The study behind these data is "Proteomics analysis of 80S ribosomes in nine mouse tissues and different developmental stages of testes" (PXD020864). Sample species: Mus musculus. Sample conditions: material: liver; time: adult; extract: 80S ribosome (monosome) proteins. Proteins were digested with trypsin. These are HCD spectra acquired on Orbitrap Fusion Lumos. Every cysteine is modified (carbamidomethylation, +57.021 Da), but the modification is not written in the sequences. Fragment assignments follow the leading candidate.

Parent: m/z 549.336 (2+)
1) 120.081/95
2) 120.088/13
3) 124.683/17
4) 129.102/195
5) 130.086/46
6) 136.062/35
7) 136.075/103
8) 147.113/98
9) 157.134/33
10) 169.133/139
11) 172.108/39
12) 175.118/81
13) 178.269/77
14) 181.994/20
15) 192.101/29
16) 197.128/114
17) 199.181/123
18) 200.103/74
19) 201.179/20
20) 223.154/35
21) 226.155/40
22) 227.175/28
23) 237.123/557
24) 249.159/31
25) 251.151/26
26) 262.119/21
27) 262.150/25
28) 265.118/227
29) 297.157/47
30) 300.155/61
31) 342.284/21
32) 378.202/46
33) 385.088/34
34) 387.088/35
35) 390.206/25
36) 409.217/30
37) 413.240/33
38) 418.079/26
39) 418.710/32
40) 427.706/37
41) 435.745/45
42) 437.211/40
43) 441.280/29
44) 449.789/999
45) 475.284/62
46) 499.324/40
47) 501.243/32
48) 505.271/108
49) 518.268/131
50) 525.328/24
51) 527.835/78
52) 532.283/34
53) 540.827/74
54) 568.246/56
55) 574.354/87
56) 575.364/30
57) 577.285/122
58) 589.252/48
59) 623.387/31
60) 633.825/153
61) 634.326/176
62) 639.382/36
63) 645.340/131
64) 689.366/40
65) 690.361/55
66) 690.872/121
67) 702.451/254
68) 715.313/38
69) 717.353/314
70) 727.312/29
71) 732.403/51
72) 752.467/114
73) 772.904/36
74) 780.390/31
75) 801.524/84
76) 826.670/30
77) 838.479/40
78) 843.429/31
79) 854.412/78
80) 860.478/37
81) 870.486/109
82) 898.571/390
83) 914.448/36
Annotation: 147.11: y1 | 475.28: y4 | 574.35: y5 | 702.45: y6 | 801.52: y7 | 898.57: y8 | 449.79: y8^2+ | 499.32: y9^2+ | 200.10: b2 | 297.16: b3 | 623.39: b6 | 838.48: b8 | 129.10: y1-18 | 130.09: y1-17 | 441.28: y8-17^2+ | 172.11: a2 | 540.83: prec-17^2+ | 639.38: internal-PVKVTN
Best match: (+43.01)-GVPVKVTNIK - 0.85; alternatively none of these - 0.15
PTMs: carbamylation on the N-terminus; Monoisotopic mass: 1096.6604 Da; Share of listed intensity explained: 36%; Cleavages seen: 8 of 9; Protein match: Argininosuccinate synthase (Ass1, P16460)